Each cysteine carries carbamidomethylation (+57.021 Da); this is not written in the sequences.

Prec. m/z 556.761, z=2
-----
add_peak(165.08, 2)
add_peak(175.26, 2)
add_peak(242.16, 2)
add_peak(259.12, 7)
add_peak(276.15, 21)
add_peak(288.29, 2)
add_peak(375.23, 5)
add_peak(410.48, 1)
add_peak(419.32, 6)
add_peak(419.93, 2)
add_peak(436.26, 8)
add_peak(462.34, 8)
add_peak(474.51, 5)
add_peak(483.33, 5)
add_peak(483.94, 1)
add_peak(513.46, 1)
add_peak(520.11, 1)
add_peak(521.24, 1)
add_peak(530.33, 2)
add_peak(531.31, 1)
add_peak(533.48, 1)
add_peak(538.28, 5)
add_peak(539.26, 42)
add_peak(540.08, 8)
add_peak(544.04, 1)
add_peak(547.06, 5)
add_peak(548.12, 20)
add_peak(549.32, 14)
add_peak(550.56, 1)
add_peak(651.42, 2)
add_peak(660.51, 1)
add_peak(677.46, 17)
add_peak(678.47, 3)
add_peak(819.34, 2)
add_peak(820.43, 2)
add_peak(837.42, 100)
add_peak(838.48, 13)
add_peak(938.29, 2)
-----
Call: FQCQSSSLR
Confidence in the match: 99%
Competing matches: nothing close
Modified residues: only the fixed ones
Elemental formula: C45H73N15O16S
Backbone bonds with an ion: 7 of 8
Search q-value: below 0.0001
Measured neutral mass: 1111.507 Da
Residues whose order the peaks leave open: L8-R9
Peak annotations:
288.29 y2
375.23 y3
462.34 y4
549.32 y5
677.46 y6
837.42 y7
483.33 y8++
276.15 b2
436.26 b3
820.43 y7-NH3
259.12 b2-NH3
548.12 prec-H2O++
678.47 y6 13C
838.48 y7 13C

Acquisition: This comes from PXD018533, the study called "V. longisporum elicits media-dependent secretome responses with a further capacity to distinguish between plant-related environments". Sampled organism(s): Verticillium longisporum. Sample conditions: strain: Vl43; material: culture supernatant (exoproteome); medium: simulated xylem medium; time: 4 days in test medium after 4 days pre-culture. Peptides were generated by digestion with trypsin. Recorded with CID fragmentation (instrument: LTQ Orbitrap Velos). Fragments were measured at unit resolution, so match them within 0.5 m/z.